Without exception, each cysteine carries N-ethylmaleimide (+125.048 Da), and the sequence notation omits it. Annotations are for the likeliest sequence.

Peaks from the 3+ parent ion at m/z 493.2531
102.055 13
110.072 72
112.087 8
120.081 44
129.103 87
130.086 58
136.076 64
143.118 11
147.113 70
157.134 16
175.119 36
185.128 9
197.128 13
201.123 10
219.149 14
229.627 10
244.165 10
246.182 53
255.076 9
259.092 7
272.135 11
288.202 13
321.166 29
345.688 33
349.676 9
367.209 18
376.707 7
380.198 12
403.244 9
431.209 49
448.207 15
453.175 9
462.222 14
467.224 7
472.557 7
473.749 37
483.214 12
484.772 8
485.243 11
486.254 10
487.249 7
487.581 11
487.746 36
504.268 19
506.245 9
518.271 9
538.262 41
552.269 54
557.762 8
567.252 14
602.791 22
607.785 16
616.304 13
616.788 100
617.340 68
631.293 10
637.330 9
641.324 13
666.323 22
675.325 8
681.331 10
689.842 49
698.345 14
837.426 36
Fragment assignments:
y1 +K: 147.11
y2 +V: 246.18
y4 +EE: 504.27
y5 +H: 641.32
y5++: 321.17
y6 +G: 698.35
y6++: 349.68
y7++ +Y: 431.21
y9++ +VD: 538.26
y10++ +R: 616.30
y11++ +F: 689.84
b3 +VFR: 403.24
b5 +VD: 617.34
b7 +YG: 837.43
b8++ +H: 487.75
b9++ +E: 552.27
b10++ +E: 616.79
b11++ +V: 666.32
y1-H2O: 129.10
y1-NH3: 130.09
y4-H2O: 486.25
b10-H2O++: 607.79
a2: 219.15
prec-H2O+++: 487.25
prec-NH3+++: 487.58
internal EE: 259.09
internal GHEE: 453.18
internal FRVD: 518.27
imm E: 102.06
imm H: 110.07
imm R-NH3: 112.09
imm F: 120.08
imm Y: 136.08
Candidate peptides: {"VFRVDYGHEEVK": "99%"}
Elemental formula: C67H100N18O20; Monoisotopic mass: 1476.7361 Da; Bonds covered: 10 of 11; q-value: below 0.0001; Observed mass: 1476.737 Da; Residues whose order the peaks leave open: V4-D5

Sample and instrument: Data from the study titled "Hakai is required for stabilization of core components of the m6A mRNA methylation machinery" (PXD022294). The origin of the sample is Drosophila melanogaster. Recorded for this sample: strain: S2R+; material: cells; genotype: control knockdown (lacZ dsRNA). enzyme=trypsin. Mass spectrometer: Q Exactive Plus. Fragmentation method: HCD.